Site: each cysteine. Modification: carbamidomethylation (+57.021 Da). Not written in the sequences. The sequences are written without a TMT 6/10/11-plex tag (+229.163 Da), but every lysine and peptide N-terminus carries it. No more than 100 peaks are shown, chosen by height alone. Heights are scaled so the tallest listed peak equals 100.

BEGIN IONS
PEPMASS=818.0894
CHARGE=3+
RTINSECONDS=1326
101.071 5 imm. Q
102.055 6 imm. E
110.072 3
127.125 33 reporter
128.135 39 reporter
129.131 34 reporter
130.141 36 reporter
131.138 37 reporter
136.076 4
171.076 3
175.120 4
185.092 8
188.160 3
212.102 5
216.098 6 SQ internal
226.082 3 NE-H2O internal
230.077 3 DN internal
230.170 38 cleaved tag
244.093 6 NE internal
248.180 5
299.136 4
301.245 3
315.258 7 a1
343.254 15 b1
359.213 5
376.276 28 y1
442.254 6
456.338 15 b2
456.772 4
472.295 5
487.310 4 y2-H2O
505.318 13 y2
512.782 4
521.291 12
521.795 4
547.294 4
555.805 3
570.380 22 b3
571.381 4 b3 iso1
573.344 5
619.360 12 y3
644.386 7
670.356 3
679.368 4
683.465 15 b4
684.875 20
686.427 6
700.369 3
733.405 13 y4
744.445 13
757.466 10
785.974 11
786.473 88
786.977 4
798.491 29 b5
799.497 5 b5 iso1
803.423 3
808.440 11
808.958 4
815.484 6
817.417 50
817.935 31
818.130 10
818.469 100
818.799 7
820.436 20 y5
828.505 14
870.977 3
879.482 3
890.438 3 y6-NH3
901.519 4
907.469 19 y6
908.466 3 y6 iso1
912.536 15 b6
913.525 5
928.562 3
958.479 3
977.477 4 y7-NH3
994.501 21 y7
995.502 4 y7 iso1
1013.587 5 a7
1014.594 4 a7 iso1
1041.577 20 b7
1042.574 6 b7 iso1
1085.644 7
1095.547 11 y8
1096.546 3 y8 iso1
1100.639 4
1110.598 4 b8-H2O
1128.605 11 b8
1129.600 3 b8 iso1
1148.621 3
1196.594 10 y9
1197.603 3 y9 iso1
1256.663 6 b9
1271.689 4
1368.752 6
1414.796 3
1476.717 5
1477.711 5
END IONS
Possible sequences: {"IINLDNESQTTSSSNNEK": 0.99}
Modifications: only the fixed ones | Calculated monoisotopic mass: 2451.2495 Da | Error: -1.3 ppm | Intensity explained: 52% | Backbone bonds with an ion: 17 of 17 | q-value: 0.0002 | Taxon: Gallus gallus | Observed mass: 2451.246 Da
Probable second peptide in the scan: EITALAPSTM(ox)K (2+, m/z 818.47): 472.295 [b2], 573.344 [b3], 644.386 [b4], 757.466 [b5], 808.440 [y5], 828.505 [b6], 879.482 [y6]

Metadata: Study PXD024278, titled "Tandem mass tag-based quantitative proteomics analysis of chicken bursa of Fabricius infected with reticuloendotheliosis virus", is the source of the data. Taxon: Gallus gallus. Sample details: strain: specific-pathogen-free chicken; material: bursa of Fabricius; fraction: 5. Digestion enzyme: trypsin. Spectra were acquired by HCD fragmentation; the instrument was Q Exactive Plus.